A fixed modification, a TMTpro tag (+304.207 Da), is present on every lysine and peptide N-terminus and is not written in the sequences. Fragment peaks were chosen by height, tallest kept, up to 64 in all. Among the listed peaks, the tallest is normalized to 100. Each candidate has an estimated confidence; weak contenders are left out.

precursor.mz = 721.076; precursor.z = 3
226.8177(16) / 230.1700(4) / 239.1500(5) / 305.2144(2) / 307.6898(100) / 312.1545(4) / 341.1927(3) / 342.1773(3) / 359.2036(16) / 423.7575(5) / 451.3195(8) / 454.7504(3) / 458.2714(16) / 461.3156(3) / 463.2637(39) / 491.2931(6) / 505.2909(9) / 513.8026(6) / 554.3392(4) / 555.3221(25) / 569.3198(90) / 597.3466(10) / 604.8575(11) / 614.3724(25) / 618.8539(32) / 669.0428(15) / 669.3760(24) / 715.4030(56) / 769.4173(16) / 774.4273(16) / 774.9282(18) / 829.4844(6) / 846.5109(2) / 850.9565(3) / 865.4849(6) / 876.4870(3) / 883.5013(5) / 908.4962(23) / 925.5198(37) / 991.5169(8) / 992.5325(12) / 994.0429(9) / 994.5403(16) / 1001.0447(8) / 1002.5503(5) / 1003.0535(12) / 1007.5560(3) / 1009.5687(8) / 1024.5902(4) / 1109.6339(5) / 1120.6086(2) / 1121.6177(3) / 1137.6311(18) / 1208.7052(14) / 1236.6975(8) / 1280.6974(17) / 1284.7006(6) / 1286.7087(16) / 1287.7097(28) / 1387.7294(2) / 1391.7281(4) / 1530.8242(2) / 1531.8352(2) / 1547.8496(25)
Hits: {"RVGGATYQVPVDVRPSR": "confident, 99%"}
Molecular formula: C88[13C]7H158N28[15N]2O27; Calculated monoisotopic mass: 2160.2088 Da; Intensity explained: 66%; Bond coverage: 7 of 16; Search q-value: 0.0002; Protein: Small ribosomal subunit protein uS7 (rpsG, Q6MJ12); Location: 80-96; Organism: Bdellovibrio bacteriovorus; Neutral mass: 2160.206 Da
Interpreted peaks: {"359.2036": "y3 +PSR", "614.3724": "y5 +VR", "307.6898": "y5++", "925.5198": "y8 +PVD", "463.2637": "y8++", "1024.5902": "y9 +V", "850.9565": "y16++", "461.3156": "b1 +R", "846.5109": "b6", "423.7575": "b6++", "1009.5687": "b7 +Y", "505.2909": "b7++", "1137.6311": "b8 +Q", "569.3198": "b8++", "1236.6975": "b9 +V", "618.8539": "b9++", "1547.8496": "b12 +PVD", "774.4273": "b12++", "341.1927": "y3-H2O", "342.1773": "y3-NH3", "597.3466": "y5-NH3", "908.4962": "y8-NH3", "454.7504": "y8-NH3++", "1007.5560": "y9-NH3", "829.4844": "b6-NH3", "1120.6086": "b8-NH3", "1530.8242": "b12-NH3", "1109.6339": "a8", "1208.7052": "a9", "715.4030": "parent-NH3+++", "312.1545": "PVD internal", "305.2144": "intact tag", "774.9282": "b12++ 13C", "1121.6177": "b8-NH3 13C", "1531.8352": "b12-NH3 13C"}

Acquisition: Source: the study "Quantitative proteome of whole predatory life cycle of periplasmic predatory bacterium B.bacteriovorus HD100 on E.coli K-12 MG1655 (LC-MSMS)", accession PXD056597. The biological material was derived from Bdellovibrio bacteriovorus HD100. Proteolytic enzyme: trypsin. What were the spectra measured on? Orbitrap Fusion Lumos.